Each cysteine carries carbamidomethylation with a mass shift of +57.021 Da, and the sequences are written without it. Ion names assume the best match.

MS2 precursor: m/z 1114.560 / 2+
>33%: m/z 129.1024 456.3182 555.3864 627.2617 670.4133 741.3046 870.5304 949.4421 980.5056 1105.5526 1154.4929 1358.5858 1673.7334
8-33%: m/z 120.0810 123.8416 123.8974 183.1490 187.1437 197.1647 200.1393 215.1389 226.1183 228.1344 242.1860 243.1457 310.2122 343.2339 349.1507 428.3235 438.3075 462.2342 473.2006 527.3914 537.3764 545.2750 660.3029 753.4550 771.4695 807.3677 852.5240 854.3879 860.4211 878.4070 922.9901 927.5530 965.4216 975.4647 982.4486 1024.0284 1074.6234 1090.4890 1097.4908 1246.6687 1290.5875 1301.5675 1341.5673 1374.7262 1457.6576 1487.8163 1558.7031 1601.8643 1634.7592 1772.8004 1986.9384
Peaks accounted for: y12+ = 1358.5858, y6+ = 741.3046, b8+ = 870.5304, b6+ = 670.4133, b5+ = 555.3864, b18++ = 980.5056, y5+ = 627.2617, y15+ = 1673.7334, precursor-H2O++ = 1105.5526, b4+ = 456.3182, y10+ = 1154.4929, y14+ = 1558.7031, y16+ = 1772.8004, b8-H2O+ = 852.5240, b10+ = 1074.6234, b17++ = 922.9901, a5+ = 527.3914, y13+ = 1457.6576, b14+ = 1487.8163, b12+ = 1246.6687, b3+ = 343.2339, y8+ = 982.4486, a4+ = 428.3235, b2+ = 242.1860, LT internal = 215.1389, y7+ = 854.3879, y8-NH3+ = 965.4216, NK internal = 243.1457, y11+ = 1301.5675, b7+ = 771.4695, b13+ = 1374.7262, y18+ = 1986.9384, b9+ = 927.5530, b19++ = 1024.0284, b4-H2O+ = 438.3075, b5-H2O+ = 537.3764, b7-H2O+ = 753.4550, y12-NH3+ = 1341.5673, LT-CO internal = 187.1437, NKDD internal = 473.2006, b15+ = 1601.8643, IN internal = 228.1344, immonium F = 120.0810, IN-CO internal = 200.1393
Suggested sequence: KLTIVDTVGFGDQINKDDSY (99%)
Formula: C98H154N24O35; Theoretical neutral mass: 2227.1008 Da; Intensity explained: 75%; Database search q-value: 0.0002; Protein match: Septin-11 (SEPTIN11, Q9NVA2); Location: 95-114; Protein's organism: Homo sapiens; Precursor neutral mass: 2227.105 Da; Order not shown by the fragments: K1-L2, G11-D12, K16-D17

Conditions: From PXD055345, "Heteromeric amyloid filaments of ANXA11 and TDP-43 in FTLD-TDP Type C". Organism(s): Homo sapiens. Conditions of this sample: material: prefrontal cortex, sarkosyl-insoluble filament extract; clinical group: FTLD-TDP type C; extract: sarkosyl-insoluble, chymotrypsin digest; fraction: 3. The protease used was chymotrypsin. Acquisition: HCD on Q Exactive Plus.